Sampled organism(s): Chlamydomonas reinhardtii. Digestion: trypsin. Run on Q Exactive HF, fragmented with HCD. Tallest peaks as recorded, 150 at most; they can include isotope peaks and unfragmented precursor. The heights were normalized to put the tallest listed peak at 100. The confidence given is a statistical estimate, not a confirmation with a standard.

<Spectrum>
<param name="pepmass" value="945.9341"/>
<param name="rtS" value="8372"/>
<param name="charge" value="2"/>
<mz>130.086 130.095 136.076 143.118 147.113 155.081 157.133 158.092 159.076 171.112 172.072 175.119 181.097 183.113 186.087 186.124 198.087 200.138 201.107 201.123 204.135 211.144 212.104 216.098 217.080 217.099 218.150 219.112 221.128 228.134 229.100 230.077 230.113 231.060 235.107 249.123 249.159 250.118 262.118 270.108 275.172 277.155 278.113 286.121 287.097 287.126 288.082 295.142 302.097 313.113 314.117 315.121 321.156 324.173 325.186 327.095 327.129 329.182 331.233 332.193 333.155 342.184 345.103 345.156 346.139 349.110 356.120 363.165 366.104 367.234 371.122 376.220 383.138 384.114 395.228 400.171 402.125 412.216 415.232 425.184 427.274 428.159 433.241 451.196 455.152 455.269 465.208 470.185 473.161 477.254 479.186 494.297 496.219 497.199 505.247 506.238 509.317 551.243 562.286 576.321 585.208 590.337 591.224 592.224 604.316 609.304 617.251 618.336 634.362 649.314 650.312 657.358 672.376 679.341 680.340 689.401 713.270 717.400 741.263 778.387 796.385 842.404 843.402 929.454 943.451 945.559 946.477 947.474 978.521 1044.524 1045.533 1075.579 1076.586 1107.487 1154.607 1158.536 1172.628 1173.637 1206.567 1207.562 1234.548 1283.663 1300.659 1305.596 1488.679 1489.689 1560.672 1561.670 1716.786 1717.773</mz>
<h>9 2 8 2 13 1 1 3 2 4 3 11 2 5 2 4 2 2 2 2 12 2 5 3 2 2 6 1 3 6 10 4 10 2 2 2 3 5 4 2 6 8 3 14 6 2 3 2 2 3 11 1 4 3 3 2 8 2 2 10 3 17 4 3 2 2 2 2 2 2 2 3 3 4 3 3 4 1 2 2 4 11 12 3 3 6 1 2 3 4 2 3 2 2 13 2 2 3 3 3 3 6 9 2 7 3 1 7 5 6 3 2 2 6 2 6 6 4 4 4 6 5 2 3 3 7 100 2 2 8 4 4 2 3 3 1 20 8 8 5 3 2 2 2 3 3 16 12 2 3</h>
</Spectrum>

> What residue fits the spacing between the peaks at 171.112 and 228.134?
The gap equals 57.022 and corresponds to glycine (G), which has a residue mass of 57.021.

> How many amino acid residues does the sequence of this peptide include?
19 residues.

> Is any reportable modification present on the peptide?
No, nothing to report.

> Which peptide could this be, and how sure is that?
IGGGDDAFNTFFSETGAGK (confidence 0.99)

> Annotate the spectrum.
130.086 y1-NH3+ | 143.118 a2+ | 147.113 y1+ | 171.112 b2+ | 186.124 y2-H2O+ | 200.138 a3+ | 204.135 y2+ | 228.134 b3+ | 275.172 y3+ | 332.193 y4+ | 415.232 y5-H2O+ | 433.241 y5+ | 497.199 b6-H2O+ | 562.286 y6+ | 649.314 y7+ | 650.312 y7+ isotope | 796.385 y8+ | 943.451 y9+ | 1158.536 y11+

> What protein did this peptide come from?
Tubulin alpha-2 chain (TUBA2, P09205), residues 42 to 60 (not unique: other genes encoding it, 1).

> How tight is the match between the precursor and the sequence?
The error is +5.5 ppm, given a calculated m/z of 945.9289.

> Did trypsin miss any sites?
It has none.

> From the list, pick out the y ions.
y1, y2, y3, y4, y5, y6, y7, y8, y9 and y11.